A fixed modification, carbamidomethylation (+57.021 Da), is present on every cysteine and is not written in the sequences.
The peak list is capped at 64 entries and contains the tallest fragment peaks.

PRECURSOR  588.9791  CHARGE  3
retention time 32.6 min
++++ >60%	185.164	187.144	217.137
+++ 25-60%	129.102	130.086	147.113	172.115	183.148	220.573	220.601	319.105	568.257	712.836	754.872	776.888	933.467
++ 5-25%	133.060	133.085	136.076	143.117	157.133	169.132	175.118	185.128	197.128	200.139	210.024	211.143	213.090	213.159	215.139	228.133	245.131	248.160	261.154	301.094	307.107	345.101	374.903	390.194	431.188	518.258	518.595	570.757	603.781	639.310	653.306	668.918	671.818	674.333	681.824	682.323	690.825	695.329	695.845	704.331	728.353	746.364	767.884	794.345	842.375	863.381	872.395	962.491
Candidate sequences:
1. LVPLVQATFPENAVTK with a calcium ion in place of two protons (+37.947 Da); the site is not settled: 0.40
2. anything else: 0.60
Observed mass: 1763.915 Da
Ion assignments:
y1: 147.11
y2: 248.16
y12++: 671.82
y13++: 728.35
y14++: 776.89
y14+++: 518.26
b2: 213.16
y1-H2O: 129.10
y1-NH3: 130.09
y14-H2O++: 767.88
a2: 185.16
y14+++ isotope: 518.60

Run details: For digestion, trypsin was used. Fragmentation by HCD; spectra measured on Q Exactive HF.